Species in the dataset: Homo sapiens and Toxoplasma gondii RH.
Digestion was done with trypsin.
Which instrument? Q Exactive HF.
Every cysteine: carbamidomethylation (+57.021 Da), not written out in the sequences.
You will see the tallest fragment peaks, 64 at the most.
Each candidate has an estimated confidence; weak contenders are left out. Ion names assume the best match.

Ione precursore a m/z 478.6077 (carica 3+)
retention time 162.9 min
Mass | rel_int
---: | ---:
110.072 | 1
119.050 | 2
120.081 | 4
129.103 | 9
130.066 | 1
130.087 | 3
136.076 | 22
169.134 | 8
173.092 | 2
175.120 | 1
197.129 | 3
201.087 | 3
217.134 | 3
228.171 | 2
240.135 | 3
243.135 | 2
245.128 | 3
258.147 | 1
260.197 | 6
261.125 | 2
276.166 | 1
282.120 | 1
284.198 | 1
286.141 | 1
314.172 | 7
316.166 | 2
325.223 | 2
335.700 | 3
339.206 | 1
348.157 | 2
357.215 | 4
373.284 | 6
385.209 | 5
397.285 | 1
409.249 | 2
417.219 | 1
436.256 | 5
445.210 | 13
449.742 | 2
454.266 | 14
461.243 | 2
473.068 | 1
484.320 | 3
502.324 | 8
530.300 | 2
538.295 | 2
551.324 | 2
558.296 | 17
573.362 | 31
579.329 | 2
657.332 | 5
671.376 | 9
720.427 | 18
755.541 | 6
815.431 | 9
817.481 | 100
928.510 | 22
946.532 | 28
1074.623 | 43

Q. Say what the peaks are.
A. 260.20 is y2; 373.28 is y3; 502.32 is y4; 573.36 is y5; 720.43 is y6; 817.48 is y7; 409.25 is y7²⁺; 946.53 is y8; 1074.62 is y9; 261.13 is b2; 129.10 is y1-H2O; 130.09 is y1-NH3; 484.32 is y4-H2O; 928.51 is y8-H2O; 169.13 is PV-CO internal; 173.09 is AE-CO internal; 197.13 is PV internal; 201.09 is AE internal; 217.13 is PF-CO internal; 228.17 is VK internal; 240.14 is KE-H2O internal; 243.14 is EL internal; 245.13 is PF internal; 258.15 is KE internal; 314.17 is AEL internal; 316.17 is PFA internal; 325.22 is PVK internal; 339.21 is VKE-H2O internal; 348.16 is FAE internal; 357.22 is VKE internal; 445.21 is EPFA internal; 454.27 is PVKE internal; 461.24 is FAEL internal; 551.32 is PVKEP internal; 558.30 is PFAEL internal; 671.38 is PFAELL internal; 120.08 is imm(F); 136.08 is imm(Y)

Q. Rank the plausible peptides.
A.
  YPVKEPFAELLK [99%]